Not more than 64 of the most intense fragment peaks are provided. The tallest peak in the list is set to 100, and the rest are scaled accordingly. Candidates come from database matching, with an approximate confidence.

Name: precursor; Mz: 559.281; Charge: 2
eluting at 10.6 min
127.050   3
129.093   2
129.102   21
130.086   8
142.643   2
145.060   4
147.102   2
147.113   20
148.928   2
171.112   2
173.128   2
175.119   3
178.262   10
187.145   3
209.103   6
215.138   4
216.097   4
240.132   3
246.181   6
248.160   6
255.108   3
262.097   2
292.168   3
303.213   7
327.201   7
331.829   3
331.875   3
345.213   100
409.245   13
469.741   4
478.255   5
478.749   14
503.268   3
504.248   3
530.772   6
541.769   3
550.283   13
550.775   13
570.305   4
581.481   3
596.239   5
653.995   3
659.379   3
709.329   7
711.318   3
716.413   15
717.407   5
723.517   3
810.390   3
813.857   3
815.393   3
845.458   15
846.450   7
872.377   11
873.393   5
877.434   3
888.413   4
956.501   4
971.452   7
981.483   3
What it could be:
1) GSQEGHIYVK [high, 90%]
Calculated mass: 1116.5564 Da; Intensity explained: 46%; Order not fixed by the main ion series: none
Ions assigned:
- y1, 147.113
- y2, 246.181
- y3, 409.245
- y5, 659.379
- y6, 716.413
- y7, 845.458
- y9++, 530.772
- b2, 145.060
- b6, 596.239
- b7, 709.329
- b8, 872.377
- b9, 971.452
- y1-H2O, 129.102
- y1-NH3, 130.086
- y8-NH3, 956.501
- y8-H2O++, 478.255
- y8-NH3++, 478.749
- b2-H2O, 127.050
- b3-H2O, 255.108
- parent-H2O++, 550.283
- parent-NH3++, 550.775
- internal-SQ, 216.097

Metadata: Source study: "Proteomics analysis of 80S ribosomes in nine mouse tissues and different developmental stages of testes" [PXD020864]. Sample organism: Mus musculus. The proteins were cleaved with trypsin. Fragmentation was carried out by HCD, with Orbitrap Fusion Lumos as the instrument.